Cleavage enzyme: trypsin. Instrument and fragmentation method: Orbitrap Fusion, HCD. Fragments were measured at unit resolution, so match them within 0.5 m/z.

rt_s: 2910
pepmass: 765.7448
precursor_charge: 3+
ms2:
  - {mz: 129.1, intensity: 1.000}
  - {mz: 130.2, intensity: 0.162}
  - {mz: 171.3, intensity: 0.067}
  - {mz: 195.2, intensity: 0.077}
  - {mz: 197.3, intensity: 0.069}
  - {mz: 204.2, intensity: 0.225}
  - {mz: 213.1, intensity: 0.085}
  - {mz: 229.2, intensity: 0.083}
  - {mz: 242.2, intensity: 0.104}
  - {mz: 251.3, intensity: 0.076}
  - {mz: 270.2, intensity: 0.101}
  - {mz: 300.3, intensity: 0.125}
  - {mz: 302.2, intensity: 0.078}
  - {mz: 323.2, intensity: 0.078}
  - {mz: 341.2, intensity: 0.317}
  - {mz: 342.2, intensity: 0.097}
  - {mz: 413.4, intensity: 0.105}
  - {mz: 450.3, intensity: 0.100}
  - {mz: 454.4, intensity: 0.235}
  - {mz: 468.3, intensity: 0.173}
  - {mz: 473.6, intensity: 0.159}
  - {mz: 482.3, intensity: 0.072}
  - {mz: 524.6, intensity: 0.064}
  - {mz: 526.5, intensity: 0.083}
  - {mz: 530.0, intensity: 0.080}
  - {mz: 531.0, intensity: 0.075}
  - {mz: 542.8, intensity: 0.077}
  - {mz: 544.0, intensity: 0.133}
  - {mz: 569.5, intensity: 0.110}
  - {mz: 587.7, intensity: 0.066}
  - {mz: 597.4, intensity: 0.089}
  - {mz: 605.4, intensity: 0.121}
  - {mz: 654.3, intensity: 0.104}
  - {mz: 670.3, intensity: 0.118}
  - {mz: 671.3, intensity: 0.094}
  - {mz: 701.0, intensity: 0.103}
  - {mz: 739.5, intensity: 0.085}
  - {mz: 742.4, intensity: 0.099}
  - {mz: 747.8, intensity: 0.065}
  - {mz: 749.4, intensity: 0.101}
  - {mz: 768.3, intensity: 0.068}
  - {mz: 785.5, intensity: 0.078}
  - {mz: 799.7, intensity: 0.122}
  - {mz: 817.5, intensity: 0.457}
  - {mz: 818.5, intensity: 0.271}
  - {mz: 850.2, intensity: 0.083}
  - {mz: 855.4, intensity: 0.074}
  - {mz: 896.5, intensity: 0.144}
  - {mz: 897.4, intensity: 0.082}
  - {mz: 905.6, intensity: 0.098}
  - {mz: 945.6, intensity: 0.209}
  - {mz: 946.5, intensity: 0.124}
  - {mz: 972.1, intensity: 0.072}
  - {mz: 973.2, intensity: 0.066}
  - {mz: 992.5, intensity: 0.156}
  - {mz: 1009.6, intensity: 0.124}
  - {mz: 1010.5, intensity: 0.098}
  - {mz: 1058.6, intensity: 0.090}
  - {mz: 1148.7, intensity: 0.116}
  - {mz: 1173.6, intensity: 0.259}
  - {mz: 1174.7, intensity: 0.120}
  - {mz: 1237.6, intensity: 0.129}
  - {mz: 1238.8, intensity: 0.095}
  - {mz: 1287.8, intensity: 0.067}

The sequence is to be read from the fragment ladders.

The precursor m/z of 765.7448 at charge 3+ translates to a neutral mass of 2294.213 Da.

y ions in order from the C-terminus, measured from water plus a proton (19.018):
y2 204.2: +185.2 = a gap (could be A + N, or G + K/Q, in either order)
y3 341.2: +137.0 = H
y4 454.4: +113.2 = L/I
y5 569.5: +115.1 = D
y6 670.3: +100.8 = T
y7 817.5: +147.2 = F
y8 945.6: +128.1 = K/Q
y9 1058.6: +113.0 = L/I
y10 1173.6: +115.0 = D
Last y -> MH+ (whole peptide): 1121.6 = a gap of unknown composition

b series, N-terminal residue first, counted from a proton (1.007):
b? 468.3: +467.3 = a gap of unknown composition
b? 597.4: +129.1 = E
b? 654.3: +56.9 = G
b? 896.5: +242.2 = a gap (could be E + L/I, or K/Q + N, in either order)
b? 1009.6: +113.1 = L/I
b? 1237.6: +228.0 = a gap (could be D + L/I, or E + V, or M + P, or N + N, in either order)

b 1009.6 plus y 1173.6 differs from the neutral mass plus two protons by 113.0 = L/I

The steps fix [467.3 Da]EG[242.2 Da]LLDL(K/Q)FTDLH[185.2 Da], where a mass stands for residues that they leave open. L is written for L/I.

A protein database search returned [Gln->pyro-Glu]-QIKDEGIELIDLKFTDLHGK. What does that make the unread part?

Gap 467.3 -> [Gln->pyro-Glu]-QIKD (467.238)
Gap 242.2 -> IE (242.127)
Gap 185.2 -> GK (185.116)
Peptide mass: 2294.216 Da (calculated).

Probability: 99%
Explained peaks:
129.1: y1-H2O
171.3: y3²⁺
204.2: y2
323.2: y3-H2O
341.2: y3
450.3: b4-H2O
454.4: y4
468.3: b4
473.6: y8²⁺
530.0: y9²⁺
569.5: y5
587.7: y10²⁺
597.4: b5
654.3: b6
670.3: y6
749.4: b7-H2O
817.5: y7
818.5: y7+i
850.2: y15²⁺
896.5: b8
897.4: b8+i
905.6: y16-H2O²⁺
945.6: y8
946.5: y8+i
972.1: y17²⁺
992.5: b9-NH3
1009.6: b9
1010.5: b9+i
1058.6: y9
1173.6: y10
1174.7: y10+i
1237.6: b11